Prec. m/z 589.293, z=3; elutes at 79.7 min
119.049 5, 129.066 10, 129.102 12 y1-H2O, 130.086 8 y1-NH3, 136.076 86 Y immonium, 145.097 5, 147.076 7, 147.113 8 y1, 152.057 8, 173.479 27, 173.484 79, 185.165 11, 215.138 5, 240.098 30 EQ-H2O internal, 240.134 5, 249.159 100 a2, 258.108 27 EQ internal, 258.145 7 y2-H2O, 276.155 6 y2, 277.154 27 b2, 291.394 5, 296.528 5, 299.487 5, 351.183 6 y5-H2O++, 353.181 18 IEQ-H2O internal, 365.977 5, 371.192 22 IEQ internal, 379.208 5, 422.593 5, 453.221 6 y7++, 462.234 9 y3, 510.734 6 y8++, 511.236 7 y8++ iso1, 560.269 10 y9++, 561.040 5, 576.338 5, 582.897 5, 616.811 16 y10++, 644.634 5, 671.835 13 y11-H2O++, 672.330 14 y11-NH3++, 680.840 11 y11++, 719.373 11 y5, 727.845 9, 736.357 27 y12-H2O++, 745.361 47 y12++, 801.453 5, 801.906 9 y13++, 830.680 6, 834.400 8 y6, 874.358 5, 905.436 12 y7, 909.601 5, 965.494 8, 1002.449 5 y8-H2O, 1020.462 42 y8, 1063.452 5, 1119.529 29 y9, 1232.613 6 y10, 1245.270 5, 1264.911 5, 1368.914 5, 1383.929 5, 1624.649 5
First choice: YIEQLVDADEKWEK
How sure: confident, 99%
Modifications: none; Chemical formula: C80H120N18O27; Backbone bonds with an ion: 12 of 13; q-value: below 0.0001; Source protein: acetyl-CoA carboxytransferase (CHLRE_12g519100v5, A8J646); Location: 422-435; Precursor neutral mass: 1764.857 Da; Stretches of unproven order: E10-K11

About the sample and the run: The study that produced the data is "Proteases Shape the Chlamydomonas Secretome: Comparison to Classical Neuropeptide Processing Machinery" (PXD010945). The biological source of the sample is Chlamydomonas reinhardtii. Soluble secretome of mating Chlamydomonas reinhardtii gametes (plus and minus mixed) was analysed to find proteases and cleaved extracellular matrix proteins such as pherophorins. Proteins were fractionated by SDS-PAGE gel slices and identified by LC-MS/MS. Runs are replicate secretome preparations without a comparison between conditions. The peptides come from proteins digested with trypsin. Spectra from Orbitrap Fusion, fragmentation method HCD.